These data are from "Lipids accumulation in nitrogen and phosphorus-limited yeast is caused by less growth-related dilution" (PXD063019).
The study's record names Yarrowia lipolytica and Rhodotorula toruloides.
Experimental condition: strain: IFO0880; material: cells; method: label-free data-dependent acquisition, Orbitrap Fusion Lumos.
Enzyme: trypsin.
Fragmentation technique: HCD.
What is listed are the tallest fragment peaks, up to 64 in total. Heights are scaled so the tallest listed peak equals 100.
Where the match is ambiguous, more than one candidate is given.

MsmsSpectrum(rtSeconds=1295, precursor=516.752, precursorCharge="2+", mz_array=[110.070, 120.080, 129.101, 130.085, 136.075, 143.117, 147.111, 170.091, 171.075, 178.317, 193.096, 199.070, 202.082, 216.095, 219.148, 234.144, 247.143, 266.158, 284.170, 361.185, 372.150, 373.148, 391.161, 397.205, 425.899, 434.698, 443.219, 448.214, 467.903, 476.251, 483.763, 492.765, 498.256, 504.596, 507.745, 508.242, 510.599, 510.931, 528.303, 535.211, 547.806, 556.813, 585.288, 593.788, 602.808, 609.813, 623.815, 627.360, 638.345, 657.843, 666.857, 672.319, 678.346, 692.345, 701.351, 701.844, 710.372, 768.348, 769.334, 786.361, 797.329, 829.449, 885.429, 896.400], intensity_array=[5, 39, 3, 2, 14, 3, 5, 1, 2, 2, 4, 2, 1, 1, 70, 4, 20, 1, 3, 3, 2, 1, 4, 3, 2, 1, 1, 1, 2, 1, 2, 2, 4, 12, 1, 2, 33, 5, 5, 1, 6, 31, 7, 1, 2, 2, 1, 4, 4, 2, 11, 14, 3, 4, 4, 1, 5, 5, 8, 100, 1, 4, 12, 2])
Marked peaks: 120.080 is imm. F, 129.101 is y1-18, 130.085 is y1-17, 136.075 is imm. Y, 147.111 is y1, 202.082 is NS internal, 219.148 is a2, 234.144 is y2, 247.143 is b2, 361.185 is b3, 397.205 is y3, 434.698 is y8-17(2+), 443.219 is y8(2+), 448.214 is b4, 498.256 is y4, 507.745 is prec-18(2+), 508.242 is prec-17(2+), 585.288 is y5, 672.319 is y6, 768.348 is y7-18, 769.334 is y7-17, 786.361 is y7, 885.429 is y8
Match: FVNSSTYSK
Probability: 0.99
Close rivals: -
Elemental formula: C46H69N11O16
Explained intensity: 63%
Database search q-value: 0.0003
Observed mass: 1031.489 Da